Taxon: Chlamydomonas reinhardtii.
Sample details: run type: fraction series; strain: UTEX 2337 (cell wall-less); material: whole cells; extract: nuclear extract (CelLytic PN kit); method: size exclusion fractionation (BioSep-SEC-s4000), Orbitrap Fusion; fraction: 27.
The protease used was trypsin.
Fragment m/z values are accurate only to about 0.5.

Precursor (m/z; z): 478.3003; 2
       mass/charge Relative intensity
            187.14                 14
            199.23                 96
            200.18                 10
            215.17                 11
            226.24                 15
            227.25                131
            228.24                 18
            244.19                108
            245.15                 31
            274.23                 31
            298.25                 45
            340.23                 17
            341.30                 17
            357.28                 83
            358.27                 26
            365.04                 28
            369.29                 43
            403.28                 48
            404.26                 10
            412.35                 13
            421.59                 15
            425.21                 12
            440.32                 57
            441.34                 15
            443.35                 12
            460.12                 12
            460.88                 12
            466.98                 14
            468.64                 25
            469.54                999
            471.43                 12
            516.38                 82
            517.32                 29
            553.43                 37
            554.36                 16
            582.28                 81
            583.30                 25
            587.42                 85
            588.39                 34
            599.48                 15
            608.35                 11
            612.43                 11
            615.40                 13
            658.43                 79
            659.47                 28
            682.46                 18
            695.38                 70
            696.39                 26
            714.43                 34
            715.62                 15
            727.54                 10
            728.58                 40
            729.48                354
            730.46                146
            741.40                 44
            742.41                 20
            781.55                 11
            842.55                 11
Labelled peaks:
  274.23 y_2
  403.28 y_3
  516.38 y_4
  587.42 y_5
  658.43 y_6
  729.48 y_7
  227.25 b_2
  298.25 b_3
  369.29 b_4
  440.32 b_5
  553.43 b_6
  199.23 a_2
  469.54 prec-H2O++
  404.26 y_3 iso1
  441.34 b_5 iso1
  517.32 y_4 iso1
  554.36 b_6 iso1
  588.39 y_5 iso1
  659.47 y_6 iso1
  730.46 y_7 iso1
Proposed peptide: LLAAALEVR
Reliability: 99%
Modifications: none
Elemental formula: C43H78N12O12
Mass error: -0.2 ppm
Explained intensity: 71%
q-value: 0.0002
Neutral mass: 954.586 Da
Residues the ladder does not order: V8-R9